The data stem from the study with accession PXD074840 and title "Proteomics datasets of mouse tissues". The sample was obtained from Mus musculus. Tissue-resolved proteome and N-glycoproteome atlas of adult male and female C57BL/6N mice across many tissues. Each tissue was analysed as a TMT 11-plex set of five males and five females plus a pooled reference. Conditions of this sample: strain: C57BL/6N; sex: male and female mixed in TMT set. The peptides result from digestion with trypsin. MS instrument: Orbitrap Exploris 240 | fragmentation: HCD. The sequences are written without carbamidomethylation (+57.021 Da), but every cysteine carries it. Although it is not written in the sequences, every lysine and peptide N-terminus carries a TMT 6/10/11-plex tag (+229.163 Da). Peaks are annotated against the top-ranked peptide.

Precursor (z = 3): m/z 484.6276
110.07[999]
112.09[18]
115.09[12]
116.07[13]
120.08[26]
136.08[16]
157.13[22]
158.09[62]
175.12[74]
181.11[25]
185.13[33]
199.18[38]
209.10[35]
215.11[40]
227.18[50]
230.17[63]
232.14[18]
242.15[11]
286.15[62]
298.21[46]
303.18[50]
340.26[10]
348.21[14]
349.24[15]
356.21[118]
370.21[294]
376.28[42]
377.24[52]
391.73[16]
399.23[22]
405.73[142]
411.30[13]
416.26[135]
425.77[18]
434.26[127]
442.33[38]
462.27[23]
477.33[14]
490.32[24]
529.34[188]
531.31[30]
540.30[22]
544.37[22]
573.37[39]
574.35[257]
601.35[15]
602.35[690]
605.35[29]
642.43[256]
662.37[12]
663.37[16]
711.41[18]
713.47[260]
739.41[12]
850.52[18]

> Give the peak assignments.
175.12 is y1 +R, 232.14 is y2 +G, 303.18 is y3 +A, 416.26 is y4 +I, 529.34 is y5 +I, 642.43 is y6 +L, 713.47 is y7 +A, 850.52 is y8 +H, 425.77 is y8++, 377.24 is b1 +F, 434.26 is b2 +G, 531.31 is b3 +P, 602.35 is b4 +A, 739.41 is b5 +H, 370.21 is b5++, 405.73 is b6++ +A, 462.27 is b7++ +L, 158.09 is y1-NH3, 215.11 is y2-NH3, 286.15 is y3-NH3, 399.23 is y4-NH3, 349.24 is a1, 574.35 is a4, 711.41 is a5, 157.13 is int AL-CO, 181.11 is int AH-CO, 185.13 is int AL, 199.18 is int LI-CO, 209.10 is int AH, 227.18 is int LI, 242.15 is int IAG, 298.21 is int ALI, 340.26 is int LII, 411.30 is int ALII, 110.07 is imm(H), 112.09 is imm(R-NH3), 120.08 is imm(F), 230.17 is tag ion

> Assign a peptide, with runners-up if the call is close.
FGPAHALIIAGR (99%)